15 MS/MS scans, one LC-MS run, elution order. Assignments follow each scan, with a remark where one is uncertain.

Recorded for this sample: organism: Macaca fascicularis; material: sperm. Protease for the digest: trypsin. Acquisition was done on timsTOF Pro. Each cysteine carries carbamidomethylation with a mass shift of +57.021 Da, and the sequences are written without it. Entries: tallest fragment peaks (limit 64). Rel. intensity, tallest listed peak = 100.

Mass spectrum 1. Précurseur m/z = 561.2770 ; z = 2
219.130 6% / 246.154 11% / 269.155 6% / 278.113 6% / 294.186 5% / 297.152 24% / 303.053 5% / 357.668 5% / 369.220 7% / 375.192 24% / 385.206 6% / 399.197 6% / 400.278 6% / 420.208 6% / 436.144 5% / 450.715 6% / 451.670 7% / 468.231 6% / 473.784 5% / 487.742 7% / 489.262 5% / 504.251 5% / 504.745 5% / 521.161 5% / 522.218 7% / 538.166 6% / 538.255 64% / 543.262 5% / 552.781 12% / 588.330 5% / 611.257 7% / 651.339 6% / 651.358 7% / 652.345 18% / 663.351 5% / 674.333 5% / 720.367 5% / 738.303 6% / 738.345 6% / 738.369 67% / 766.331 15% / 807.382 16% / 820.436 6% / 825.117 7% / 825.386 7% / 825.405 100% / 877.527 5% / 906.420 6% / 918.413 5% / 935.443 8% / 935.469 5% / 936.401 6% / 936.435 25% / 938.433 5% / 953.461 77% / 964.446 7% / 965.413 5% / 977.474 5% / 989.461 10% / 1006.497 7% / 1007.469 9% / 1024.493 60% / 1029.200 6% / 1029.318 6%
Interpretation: PAQSSLYEAR (99%)
Formula: C48H76N14O17
Mass error: -10.5 ppm
Peak labels:
825.41 y7
953.46 y8
738.37 y6
538.26 y4
1024.49 y9
936.44 y8-NH3
375.19 y3
297.15 b3
807.38 y7-H2O
246.15 y2
1007.47 y9-NH3
935.44 y8-H2O
1006.50 y9-H2O
651.34 y5
468.23 y8-H2O^2+
269.16 a3
720.37 y6-H2O

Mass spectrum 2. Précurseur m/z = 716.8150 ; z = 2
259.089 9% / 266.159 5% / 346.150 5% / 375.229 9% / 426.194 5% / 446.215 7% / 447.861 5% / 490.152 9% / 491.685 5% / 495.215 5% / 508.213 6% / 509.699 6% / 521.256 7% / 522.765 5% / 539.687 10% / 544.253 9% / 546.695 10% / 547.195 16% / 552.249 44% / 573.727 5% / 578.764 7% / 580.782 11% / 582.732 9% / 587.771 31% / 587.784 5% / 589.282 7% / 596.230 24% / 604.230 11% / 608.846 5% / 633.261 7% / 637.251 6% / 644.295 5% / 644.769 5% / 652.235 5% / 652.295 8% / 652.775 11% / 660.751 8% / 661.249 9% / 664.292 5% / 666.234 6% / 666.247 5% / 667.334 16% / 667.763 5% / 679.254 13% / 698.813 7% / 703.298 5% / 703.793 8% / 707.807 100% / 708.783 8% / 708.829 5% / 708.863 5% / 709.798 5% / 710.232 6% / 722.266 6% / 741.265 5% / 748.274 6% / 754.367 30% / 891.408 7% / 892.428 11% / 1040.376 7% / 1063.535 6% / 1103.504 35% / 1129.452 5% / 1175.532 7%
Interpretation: EEAPDHSYESLR (99%)
Formula: C60H89N17O24
Mass error: -7.8 ppm
Peptide ends: one end was not made by the enzyme
Peak labels:
707.81 p-H2O^2+
552.25 y9^2+
1103.50 y9
754.37 y6
667.33 y5
679.25 b6
259.09 b2
375.23 y3
661.25 b6-H2O
652.30 y11^2+
1040.38 b9-H2O
578.76 y10-H2O^2+
891.41 y7
446.22 y7^2+
748.27 b7-H2O
495.22 y8-NH3^2+
587.78 y10^2+

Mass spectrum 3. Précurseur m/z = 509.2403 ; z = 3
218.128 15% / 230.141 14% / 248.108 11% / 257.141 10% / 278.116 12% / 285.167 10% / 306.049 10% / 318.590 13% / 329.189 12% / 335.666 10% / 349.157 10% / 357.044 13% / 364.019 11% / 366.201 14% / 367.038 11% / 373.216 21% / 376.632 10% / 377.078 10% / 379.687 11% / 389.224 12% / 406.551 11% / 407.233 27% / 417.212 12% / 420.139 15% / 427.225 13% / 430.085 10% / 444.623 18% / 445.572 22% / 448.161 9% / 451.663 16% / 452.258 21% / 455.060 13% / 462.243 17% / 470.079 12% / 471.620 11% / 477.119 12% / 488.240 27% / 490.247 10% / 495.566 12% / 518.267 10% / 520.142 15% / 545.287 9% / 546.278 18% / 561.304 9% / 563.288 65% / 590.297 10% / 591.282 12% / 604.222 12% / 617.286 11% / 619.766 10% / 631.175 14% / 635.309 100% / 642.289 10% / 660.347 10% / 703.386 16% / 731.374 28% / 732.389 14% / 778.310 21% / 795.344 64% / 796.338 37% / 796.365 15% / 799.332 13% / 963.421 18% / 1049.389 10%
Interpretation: T[Dehydrated]LTHQPACFDTPR (45%); TLT[Dehydrated]HQPACFDTPR (45%)
Peak labels, assuming the first:
635.31 y5
563.29 b5
795.34 y6
731.37 b7
488.24 y4
778.31 y6-NH3
373.22 y3
546.28 b5-NH3
963.42 y8
703.39 a7
366.20 b7^2+
617.29 y5-H2O
660.35 b6
545.29 b5-H2O

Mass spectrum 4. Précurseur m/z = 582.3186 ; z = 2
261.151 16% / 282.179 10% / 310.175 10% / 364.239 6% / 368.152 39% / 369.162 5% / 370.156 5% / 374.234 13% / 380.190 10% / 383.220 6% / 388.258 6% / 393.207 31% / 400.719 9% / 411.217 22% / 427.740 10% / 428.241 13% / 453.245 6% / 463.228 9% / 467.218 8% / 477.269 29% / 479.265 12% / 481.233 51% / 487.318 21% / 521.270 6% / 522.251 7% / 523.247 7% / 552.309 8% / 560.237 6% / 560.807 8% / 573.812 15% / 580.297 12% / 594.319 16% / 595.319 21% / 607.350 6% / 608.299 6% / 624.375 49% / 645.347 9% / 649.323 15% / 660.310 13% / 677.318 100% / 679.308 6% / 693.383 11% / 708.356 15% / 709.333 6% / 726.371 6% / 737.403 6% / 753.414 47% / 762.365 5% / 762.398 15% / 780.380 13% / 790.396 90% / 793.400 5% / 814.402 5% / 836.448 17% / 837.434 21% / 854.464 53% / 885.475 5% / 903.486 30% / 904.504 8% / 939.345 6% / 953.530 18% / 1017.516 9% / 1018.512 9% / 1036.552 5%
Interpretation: [Glu->pyro-Glu]-EVVTEHLINK (75%)
Peak labels:
677.32 b6
790.40 b7
854.46 y7
481.23 internal TEHL
624.38 y5
753.41 y6
368.15 internal TEH
393.21 b4-H2O
903.49 b8
477.27 y8^2+
411.22 b4
487.32 y4
837.43 y7-NH3
953.53 y8
836.45 y7-H2O
261.15 y2
649.32 a6
573.81 p-NH3^2+
374.23 y3
310.18 b3
380.19 internal EHL
427.74 y7^2+
282.18 a3
1018.51 b9 isotope
1017.52 b9
467.22 internal VTEH
522.25 b5-H2O
607.35 y5-NH3
885.48 b8-H2O

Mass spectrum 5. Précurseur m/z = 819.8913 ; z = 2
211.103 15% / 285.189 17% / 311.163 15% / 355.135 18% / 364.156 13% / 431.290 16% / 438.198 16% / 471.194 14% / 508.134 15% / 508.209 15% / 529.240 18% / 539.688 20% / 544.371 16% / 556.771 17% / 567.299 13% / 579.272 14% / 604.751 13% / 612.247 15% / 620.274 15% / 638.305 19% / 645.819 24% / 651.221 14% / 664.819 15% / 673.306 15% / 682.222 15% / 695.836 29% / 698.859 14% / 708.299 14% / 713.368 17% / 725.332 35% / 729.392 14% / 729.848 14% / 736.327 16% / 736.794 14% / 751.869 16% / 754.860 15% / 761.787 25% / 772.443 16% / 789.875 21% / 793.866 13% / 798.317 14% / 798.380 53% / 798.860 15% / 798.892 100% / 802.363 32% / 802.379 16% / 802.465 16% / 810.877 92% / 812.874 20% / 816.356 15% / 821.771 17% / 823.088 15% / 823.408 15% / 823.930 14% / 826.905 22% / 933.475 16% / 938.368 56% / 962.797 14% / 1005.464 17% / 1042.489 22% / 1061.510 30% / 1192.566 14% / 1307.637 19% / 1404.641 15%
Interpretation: unknown

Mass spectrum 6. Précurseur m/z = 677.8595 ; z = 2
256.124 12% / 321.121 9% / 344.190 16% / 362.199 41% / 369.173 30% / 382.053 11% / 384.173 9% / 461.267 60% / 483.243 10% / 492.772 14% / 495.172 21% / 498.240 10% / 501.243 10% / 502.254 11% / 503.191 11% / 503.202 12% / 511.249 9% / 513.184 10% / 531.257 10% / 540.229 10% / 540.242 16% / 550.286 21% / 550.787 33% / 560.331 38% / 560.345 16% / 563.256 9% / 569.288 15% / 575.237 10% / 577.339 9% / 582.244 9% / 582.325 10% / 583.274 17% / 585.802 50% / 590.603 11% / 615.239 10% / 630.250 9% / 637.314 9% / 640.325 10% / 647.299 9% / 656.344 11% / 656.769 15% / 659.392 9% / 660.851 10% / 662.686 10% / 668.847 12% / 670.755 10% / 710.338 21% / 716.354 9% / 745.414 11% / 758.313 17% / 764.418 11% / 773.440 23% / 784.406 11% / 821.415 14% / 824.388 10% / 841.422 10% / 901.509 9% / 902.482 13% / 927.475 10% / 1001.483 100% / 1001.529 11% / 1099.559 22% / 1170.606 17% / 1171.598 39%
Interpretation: AIADT[Dehydrated]GANVVVTGGK (70%); AIAD[Dehydrated]TGANVVVTGGK (15%)
Peak labels, assuming the first:
461.27 y5
585.80 y13^2+
362.20 y4
773.44 y8
1099.56 y12
550.29 y12^2+
1170.61 y13
344.19 y4-H2O
560.35 y6
492.77 y11^2+
668.85 p-H2O^2+
659.39 y7
901.51 y10
511.25 b6

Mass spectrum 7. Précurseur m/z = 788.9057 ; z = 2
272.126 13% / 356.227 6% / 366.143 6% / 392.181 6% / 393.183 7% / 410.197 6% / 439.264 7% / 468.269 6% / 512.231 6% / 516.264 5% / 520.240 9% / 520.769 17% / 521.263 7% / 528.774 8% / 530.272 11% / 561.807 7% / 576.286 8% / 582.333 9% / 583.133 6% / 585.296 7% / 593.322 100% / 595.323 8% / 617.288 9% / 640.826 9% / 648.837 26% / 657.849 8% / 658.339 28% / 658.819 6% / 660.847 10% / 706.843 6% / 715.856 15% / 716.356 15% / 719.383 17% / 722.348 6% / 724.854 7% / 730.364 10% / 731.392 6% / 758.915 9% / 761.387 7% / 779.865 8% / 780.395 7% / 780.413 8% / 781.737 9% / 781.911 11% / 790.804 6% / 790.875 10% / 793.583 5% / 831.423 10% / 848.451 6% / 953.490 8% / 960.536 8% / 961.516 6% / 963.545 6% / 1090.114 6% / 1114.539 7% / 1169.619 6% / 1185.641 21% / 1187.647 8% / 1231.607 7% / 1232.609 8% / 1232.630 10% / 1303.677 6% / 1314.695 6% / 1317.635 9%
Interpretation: VYEPQLQHHVAQK (99%)
Formula: C71H109N21O20
Mass error: -12.0 ppm
Peptide ends: one end was not made by the enzyme
Peak labels:
593.32 y10^2+
648.84 y11-H2O^2+
1185.64 y10
719.38 y6
716.36 b12^2+ isotope
715.86 b12^2+
730.36 b6
582.33 y5
617.29 b5
1232.61 b10 isotope
657.85 y11^2+
960.54 y8
1114.54 b9-H2O
780.40 p-NH3^2+
1231.61 b10
1314.70 y11
706.84 b12-H2O^2+
392.18 b3
516.26 internal LQHH

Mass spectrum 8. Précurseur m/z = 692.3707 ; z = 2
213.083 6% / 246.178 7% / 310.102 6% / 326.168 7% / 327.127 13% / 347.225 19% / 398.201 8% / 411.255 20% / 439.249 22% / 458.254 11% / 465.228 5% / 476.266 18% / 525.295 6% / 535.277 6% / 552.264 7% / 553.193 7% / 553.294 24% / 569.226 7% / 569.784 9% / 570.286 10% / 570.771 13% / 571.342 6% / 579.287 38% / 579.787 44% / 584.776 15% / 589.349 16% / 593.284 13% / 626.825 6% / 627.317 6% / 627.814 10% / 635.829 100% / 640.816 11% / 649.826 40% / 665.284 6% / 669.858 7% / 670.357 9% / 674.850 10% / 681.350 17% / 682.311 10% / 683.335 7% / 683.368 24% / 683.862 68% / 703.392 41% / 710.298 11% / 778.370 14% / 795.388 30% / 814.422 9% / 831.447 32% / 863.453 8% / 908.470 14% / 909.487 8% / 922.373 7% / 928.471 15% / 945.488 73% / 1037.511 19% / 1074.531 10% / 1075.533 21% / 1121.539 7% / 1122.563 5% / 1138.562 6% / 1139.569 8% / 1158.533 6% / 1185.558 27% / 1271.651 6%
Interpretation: LLT[Dehydrated]ENQNLETVK (90%)
Formula: C60H102N16O21
Mass error: -9.9 ppm
Peak labels:
635.83 y11^2+
945.49 y8
683.86 p-NH3^2+
579.79 y10^2+ isotope
703.39 y6
579.29 y10^2+
831.45 y7
795.39 b7
553.29 b5
683.37 p-H2O^2+
439.25 b4
411.26 a4
347.23 y3
1037.51 b9
476.27 y4
681.35 b6
589.35 y5
928.47 y8-NH3
908.47 b8
778.37 b7-NH3
327.13 internal T[Dehydrated]EN
570.77 y10-NH3^2+
458.25 y4-H2O
1074.53 y9
570.29 y10-H2O^2+
814.42 y7-NH3
246.18 y2
326.17 internal LT[Dehydrated]E
1121.54 b10-NH3
626.83 y11-H2O^2+
213.08 internal T[Dehydrated]E
535.28 b5-H2O
627.32 y11-NH3^2+
525.30 a5
1138.56 b10
571.34 y5-H2O

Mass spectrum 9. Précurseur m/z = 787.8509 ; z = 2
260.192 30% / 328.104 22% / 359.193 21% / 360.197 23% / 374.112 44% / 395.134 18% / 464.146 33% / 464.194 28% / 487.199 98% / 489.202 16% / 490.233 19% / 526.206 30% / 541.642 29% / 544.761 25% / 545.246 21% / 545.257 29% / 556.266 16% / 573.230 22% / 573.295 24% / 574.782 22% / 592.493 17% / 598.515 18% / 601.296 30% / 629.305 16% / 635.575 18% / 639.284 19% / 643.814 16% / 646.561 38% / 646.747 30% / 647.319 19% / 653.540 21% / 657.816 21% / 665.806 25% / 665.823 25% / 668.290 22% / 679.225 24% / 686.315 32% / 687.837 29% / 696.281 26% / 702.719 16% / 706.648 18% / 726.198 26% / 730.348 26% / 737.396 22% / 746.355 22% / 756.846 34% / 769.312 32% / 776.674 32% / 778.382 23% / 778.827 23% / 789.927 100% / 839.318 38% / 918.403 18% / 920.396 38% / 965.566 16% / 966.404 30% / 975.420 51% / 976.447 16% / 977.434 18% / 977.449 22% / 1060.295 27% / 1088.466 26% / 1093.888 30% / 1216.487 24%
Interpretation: DEELLGDGHSYSPR (99%)
Formula: C66H99N19O26
Mass error: -8.6 ppm
Peptide ends: one end was not made by the enzyme
Peak labels:
487.20 b4
975.42 y9
601.30 y11^2+
966.40 b9
730.35 y13^2+
544.76 y10^2+
665.82 y12^2+
746.36 y6
918.40 y8

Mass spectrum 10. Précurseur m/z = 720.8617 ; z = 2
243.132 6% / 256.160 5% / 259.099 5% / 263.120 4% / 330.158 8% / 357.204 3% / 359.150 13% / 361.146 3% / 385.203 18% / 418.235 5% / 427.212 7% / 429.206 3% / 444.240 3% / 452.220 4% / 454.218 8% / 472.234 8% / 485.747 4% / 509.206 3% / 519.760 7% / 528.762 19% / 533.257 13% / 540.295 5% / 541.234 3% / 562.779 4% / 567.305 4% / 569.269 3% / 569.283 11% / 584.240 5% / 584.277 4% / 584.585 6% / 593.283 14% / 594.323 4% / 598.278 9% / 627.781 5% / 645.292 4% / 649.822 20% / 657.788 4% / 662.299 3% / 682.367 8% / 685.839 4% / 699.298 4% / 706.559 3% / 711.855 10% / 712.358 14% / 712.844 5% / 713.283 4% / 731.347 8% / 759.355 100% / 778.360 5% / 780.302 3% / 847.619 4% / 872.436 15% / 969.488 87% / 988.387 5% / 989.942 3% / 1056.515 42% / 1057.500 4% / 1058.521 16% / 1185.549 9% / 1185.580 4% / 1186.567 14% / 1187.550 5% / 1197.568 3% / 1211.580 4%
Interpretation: AALESPIPEDKDR (99%)
Formula: C61H101N17O23
Mass error: -11.6 ppm
Peptide ends: one end was not made by the enzyme
Peak labels:
759.36 y6
969.49 y8
1056.52 y9
649.82 y11^2+
528.76 y9^2+
385.20 b4
872.44 y7
593.28 y10^2+
712.36 p-H2O^2+ isotope
359.15 internal DKD
533.26 y4
569.28 b6
711.86 p-H2O^2+
1185.55 y10
472.23 b5
454.22 b5-H2O
682.37 b7
427.21 internal LESP
519.76 y9-H2O^2+
243.13 internal LE
418.24 y3
256.16 b3
584.28 y10-H2O^2+
444.24 a5
662.30 y5

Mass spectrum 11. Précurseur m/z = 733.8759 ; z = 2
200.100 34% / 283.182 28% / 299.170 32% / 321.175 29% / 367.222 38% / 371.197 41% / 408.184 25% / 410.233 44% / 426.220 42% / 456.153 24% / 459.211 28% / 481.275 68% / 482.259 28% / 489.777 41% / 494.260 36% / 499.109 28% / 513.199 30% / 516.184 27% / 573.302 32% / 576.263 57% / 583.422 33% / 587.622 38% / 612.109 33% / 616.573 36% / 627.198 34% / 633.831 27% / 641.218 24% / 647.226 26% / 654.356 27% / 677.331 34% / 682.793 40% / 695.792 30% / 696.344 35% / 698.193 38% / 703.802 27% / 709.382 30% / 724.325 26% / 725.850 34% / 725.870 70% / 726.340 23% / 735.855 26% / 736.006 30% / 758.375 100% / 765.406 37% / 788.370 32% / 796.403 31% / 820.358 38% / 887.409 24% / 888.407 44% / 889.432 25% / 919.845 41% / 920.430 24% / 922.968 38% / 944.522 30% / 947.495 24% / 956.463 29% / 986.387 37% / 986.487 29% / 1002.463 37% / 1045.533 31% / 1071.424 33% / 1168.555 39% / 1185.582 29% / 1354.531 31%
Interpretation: PLAQAVEGPSENVR (80%)
Peak labels:
758.38 y7
481.28 b5
410.23 b4
371.20 y3-NH3
1168.56 y11-NH3
709.38 b7
986.49 y9
1185.58 y11
887.41 y8

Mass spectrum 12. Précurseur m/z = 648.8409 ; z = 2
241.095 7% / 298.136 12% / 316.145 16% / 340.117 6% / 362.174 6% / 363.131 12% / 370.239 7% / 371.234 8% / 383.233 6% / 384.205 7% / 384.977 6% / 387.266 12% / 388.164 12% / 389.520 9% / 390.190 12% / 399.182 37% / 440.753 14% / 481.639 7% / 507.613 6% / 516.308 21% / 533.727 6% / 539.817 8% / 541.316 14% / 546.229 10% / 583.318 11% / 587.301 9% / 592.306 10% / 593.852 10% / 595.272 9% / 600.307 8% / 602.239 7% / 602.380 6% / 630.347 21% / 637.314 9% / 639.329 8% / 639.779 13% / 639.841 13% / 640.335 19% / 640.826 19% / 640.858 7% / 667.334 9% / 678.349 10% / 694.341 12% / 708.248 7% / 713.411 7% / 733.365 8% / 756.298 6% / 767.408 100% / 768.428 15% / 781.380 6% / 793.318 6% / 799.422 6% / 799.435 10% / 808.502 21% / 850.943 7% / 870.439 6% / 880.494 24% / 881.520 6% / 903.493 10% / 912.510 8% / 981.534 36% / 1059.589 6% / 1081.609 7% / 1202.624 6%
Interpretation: DTVTIHNEVLR (99%)
Formula: C55H93N17O19
Mass error: -12.4 ppm
Peptide ends: one end was not made by the enzyme
Peak labels:
767.41 y6
399.18 b4-H2O
981.53 y8
880.49 y7
630.35 y5
516.31 y4
640.34 p-NH3^2+
316.15 b3
440.75 y7^2+
639.84 p-H2O^2+
298.14 b3-H2O
387.27 y3
667.33 b6
370.24 y3-NH3
384.21 y6^2+
781.38 b7

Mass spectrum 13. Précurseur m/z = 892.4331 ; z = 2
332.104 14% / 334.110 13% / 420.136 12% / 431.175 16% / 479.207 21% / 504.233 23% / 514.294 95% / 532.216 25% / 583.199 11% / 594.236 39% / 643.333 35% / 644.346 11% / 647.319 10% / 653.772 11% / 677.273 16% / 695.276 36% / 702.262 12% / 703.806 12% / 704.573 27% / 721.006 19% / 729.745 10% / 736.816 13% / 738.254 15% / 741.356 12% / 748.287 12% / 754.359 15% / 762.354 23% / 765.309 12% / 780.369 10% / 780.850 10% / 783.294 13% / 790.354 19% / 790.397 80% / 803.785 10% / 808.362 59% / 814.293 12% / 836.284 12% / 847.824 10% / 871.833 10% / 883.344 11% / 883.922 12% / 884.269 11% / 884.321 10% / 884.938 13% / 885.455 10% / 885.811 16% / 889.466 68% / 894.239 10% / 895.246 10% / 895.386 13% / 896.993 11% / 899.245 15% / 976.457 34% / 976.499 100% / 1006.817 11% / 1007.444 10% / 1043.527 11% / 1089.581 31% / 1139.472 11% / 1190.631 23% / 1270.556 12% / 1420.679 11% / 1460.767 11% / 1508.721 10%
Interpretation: YLSDDTISVFEPIER (99%)
Formula: C80H122N18O28
Mass error: -8.9 ppm
Peptide ends: one end was not made by the enzyme
Peak labels:
976.50 y8
514.29 y4
790.40 y6
889.47 y7
808.36 b7
594.24 b5
695.28 b6
643.33 y5
976.46 b9-H2O
1089.58 y9
1190.63 y10
479.21 b4
790.35 b7-H2O
431.18 internal LSDD
677.27 b6-H2O
754.36 y13^2+
332.10 internal DDT
895.39 b8
883.92 p-NH3^2+
1420.68 y12
780.37 a7

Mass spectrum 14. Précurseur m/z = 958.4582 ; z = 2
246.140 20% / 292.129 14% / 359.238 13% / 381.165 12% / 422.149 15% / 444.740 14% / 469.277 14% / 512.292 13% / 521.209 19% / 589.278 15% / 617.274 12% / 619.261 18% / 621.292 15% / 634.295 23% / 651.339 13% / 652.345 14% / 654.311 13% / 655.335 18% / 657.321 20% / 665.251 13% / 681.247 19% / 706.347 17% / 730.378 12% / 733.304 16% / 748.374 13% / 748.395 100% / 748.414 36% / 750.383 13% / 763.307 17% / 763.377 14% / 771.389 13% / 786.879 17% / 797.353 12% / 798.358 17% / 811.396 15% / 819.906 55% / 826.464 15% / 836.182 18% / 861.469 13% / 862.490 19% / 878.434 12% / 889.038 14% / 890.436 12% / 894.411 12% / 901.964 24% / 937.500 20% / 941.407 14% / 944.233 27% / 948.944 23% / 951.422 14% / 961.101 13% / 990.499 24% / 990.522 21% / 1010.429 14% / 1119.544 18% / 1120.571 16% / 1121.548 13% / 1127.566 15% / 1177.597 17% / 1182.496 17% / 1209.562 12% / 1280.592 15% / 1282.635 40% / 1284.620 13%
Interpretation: MFLNQYEELPYEALR (99%)
Formula: C88H130N20O26S
Mass error: -8.7 ppm
Peptide ends: one end was not made by the enzyme
Peak labels:
748.40 y6
1282.64 y10
634.30 b5
990.52 y8
1119.54 y9
422.15 internal YEE
359.24 y3
651.34 y5
861.47 y7
617.27 b5-NH3
797.35 b6
730.38 y6-H2O

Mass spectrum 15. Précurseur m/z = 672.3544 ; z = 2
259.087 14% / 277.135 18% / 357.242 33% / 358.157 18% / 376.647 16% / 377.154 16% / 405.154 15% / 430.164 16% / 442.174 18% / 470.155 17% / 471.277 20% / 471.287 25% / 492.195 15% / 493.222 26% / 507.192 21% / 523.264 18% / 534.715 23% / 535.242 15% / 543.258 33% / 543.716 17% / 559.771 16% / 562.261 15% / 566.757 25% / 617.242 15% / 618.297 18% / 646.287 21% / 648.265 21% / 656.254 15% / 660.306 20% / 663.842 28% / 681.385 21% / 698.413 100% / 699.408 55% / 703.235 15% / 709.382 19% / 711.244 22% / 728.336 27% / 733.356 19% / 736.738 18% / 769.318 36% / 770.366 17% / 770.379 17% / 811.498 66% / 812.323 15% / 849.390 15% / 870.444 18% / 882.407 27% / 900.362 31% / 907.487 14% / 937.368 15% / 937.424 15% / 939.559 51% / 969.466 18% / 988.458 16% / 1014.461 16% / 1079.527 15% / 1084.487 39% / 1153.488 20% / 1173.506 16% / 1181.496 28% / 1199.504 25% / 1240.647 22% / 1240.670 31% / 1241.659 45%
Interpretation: MS[Dehydrated]GFQINLNPLK (35%)
Peak labels:
698.41 y6
811.50 y7
939.56 y8
357.24 y3
663.84 p-NH3^2+
471.29 y4
646.29 b6
681.39 y6-NH3
618.30 a6
969.47 b9-H2O
405.15 b4